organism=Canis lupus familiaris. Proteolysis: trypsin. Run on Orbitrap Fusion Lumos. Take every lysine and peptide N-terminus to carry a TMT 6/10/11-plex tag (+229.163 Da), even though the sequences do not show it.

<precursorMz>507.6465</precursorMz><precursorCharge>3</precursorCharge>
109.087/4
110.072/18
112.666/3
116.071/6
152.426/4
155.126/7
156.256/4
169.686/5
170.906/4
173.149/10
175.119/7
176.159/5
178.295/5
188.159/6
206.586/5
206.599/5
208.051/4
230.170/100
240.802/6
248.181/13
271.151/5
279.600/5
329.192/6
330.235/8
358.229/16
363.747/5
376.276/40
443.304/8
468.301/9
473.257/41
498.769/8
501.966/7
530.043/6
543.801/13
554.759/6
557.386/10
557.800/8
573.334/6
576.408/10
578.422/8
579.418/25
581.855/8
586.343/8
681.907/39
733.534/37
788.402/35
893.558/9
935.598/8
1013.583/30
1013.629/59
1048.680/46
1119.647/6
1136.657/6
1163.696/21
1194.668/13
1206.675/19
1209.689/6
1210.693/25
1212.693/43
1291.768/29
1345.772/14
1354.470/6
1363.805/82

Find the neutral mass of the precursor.
It comes to 1519.918 Da, via (m/z − 1.00728) × 3.

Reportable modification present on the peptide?
No, none.

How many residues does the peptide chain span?
Peptide length = 7 residues.

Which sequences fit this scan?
{"QDISDKK": "highly likely, 95%"}

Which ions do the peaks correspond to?
230.17 whole tag, 1048.68 y5, 473.26 b2, 376.28 y1, 733.53 y2, 788.40 b5, 1163.70 y6, 358.23 b1, 468.30 y4 2+, 586.34 b3, 330.24 a1, 935.60 y4, 501.97 precursor-NH3 3+, 573.33 b6 2+

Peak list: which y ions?
y1, y2, y4, y5 and y6.